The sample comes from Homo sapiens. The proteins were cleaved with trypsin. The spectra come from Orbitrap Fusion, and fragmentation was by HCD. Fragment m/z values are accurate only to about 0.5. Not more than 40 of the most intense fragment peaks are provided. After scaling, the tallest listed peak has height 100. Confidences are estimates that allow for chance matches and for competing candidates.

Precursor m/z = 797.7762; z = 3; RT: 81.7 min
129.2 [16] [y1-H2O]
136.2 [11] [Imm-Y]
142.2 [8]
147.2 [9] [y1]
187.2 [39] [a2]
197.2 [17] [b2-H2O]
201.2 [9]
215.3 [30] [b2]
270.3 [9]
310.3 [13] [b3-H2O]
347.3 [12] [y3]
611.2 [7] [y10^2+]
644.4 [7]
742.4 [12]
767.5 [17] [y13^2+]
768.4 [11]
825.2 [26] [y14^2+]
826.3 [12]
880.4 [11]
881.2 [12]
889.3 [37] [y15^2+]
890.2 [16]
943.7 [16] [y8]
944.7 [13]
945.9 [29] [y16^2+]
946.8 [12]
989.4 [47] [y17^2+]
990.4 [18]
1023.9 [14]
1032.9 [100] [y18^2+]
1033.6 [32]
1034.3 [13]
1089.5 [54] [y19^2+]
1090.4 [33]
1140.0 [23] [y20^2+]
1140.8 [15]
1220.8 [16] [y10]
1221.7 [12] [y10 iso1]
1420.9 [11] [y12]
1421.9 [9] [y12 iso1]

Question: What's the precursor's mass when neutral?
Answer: By the relation M = (m/z − 1.00728) × 3, M is 2390.307 Da.

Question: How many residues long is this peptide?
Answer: 21 residues long.

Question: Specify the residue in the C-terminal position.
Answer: Residue: lysine (K).

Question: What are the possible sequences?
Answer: ITISSLQDLSIYNPERTITVK
Reliability: 99%

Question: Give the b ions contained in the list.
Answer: b2.